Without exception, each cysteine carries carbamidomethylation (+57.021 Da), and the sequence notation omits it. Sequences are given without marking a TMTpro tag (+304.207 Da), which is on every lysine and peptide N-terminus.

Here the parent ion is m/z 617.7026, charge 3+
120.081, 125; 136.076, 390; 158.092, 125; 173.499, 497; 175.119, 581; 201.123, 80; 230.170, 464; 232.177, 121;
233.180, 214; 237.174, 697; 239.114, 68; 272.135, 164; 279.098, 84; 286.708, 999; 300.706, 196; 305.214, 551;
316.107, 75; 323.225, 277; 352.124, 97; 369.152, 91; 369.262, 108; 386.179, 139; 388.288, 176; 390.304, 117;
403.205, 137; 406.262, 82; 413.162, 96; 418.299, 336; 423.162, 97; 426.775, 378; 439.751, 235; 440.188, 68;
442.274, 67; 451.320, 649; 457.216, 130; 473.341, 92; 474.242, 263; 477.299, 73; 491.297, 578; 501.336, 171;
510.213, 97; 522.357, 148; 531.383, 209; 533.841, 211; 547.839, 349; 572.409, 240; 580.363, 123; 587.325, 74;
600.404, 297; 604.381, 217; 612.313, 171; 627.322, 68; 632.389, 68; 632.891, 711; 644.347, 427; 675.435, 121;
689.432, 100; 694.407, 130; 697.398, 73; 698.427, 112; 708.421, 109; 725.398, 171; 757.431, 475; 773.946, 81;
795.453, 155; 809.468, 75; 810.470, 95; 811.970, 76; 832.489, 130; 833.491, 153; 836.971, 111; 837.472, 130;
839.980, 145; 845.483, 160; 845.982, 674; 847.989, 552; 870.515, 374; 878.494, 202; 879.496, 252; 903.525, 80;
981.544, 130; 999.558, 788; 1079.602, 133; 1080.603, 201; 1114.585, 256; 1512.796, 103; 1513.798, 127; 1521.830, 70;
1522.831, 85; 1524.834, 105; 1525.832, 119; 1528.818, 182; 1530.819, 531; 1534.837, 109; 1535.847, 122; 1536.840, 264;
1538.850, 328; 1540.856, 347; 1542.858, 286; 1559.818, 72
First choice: KDEILGIANNR
Est. probability: 0.99
Modified residues: only the fixed ones
Formula: C68[13C]14H141N19[15N]4O24
Calculated mass: 1850.0871 Da
Precursor mass error: -0.6 ppm
Explained intensity: 32%
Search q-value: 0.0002
Taxon: Rattus norvegicus
Stretches of unproven order: none
Peaks accounted for:
y1+: 175.119
y3+: 403.205
y4+: 474.242
y5+: 587.325
y6+: 644.347
y7+: 757.431
y8+: 870.515
y9+: 999.558
y10+: 1114.585
b1++: 369.262
b2++: 426.775
b3++: 491.297
b4++: 547.839
b5++: 604.381
b6++: 632.891
b7++: 689.432
y1-NH3+: 158.092
y2-NH3+: 272.135
y3-NH3+: 386.179
y4-NH3+: 457.216
y6-NH3+: 627.322
y9-H2O+: 981.544
intact tag: 305.214

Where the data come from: Sample species: Rattus norvegicus. Digestion was done with trypsin. Instrument: Orbitrap Fusion; fragmentation: HCD.